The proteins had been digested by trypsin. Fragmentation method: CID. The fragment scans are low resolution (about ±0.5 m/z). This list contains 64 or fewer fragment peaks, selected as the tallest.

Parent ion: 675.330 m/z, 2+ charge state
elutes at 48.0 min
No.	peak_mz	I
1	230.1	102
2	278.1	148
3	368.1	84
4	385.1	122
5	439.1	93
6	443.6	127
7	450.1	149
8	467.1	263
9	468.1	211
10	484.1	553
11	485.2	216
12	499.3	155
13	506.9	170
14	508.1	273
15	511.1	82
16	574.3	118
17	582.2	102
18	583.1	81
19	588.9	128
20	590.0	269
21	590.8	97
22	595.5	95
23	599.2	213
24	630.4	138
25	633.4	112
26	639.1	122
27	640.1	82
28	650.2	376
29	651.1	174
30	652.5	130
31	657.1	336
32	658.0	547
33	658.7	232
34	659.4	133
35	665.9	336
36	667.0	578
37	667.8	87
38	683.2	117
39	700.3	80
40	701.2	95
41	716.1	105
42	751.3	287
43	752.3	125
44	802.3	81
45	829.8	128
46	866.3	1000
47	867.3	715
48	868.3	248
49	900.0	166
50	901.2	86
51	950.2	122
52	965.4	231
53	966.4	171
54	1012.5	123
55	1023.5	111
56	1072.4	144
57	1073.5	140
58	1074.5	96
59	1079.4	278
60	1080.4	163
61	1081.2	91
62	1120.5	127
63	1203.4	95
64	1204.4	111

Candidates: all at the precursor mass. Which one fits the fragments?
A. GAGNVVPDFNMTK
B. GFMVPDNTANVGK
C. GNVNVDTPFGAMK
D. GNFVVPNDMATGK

C; GNVNVDTPFGAMK. How many b and y ions does each candidate match? 4 for A, 3 for B, 13 for C and 4 for D.

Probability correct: 99%
Fragment annotation:
278.1  y2
368.1  b4-NH3
385.1  b4
467.1  b5-NH3
484.1  b5
485.2  b5 iso1
582.2  b6-NH3
599.2  b6
650.2  y6
651.1  y6 iso1
665.9  precursor-H2O(2+)
683.2  b7-NH3
700.3  b7
751.3  y7
752.3  y7 iso1
866.3  y8
867.3  y8 iso1
965.4  y9
966.4  y9 iso1
1072.4  b11
1079.4  y10
1080.4  y10 iso1
1203.4  b12